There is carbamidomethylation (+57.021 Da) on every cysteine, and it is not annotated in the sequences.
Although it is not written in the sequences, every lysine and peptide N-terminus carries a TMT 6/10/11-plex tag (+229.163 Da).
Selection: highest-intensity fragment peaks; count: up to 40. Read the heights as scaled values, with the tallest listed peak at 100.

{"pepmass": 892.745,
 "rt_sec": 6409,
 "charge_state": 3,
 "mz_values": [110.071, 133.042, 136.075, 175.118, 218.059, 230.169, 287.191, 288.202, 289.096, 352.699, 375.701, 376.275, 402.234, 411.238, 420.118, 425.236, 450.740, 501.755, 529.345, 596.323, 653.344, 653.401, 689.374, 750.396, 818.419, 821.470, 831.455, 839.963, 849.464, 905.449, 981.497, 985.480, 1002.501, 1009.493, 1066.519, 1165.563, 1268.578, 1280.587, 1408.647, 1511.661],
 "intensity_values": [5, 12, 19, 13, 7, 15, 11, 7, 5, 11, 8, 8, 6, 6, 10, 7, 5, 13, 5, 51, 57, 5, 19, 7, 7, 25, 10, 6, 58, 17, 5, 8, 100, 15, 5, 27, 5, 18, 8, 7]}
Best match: GPPDGPVCGSDGADYPSECQLLR (high)
Modified residues: only the fixed ones; Cleavages seen: 17 of 22; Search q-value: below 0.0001; From protein: Agrin (AGRN, A0ABI7YBZ4); Organism: Felis catus; Observed mass: 2675.213 Da; Order taken from the database: P2-D4, S10-D11, G12-A13, Q20-L21
Fragment assignments: 133.042: immonium C(cam); 136.075: immonium Y; 175.118: y1; 218.059: internal CG; 230.169: cleaved tag; 287.191: b1; 288.202: y2; 289.096: internal CQ; 420.118: internal CGSD; 501.755: y8(2+); 529.345: y4; 596.323: b4; 653.344: b5; 689.374: y5; 750.396: b6; 818.419: y6; 821.470: a7; 831.455: b7-18; 849.464: b7; 905.449: y7; 981.497: a8; 985.480: y8-17; 1002.501: y8; 1009.493: b8; 1066.519: b9; 1165.563: y9; 1268.578: b11; 1280.587: y10; 1408.647: y12; 1511.661: b14

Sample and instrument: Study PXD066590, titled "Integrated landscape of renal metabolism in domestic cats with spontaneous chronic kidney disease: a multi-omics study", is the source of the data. Species of origin: Felis catus. Experimental condition: material: kidney cortex. Proteins were subjected to digestion with trypsin. Recorded on Orbitrap Fusion Lumos.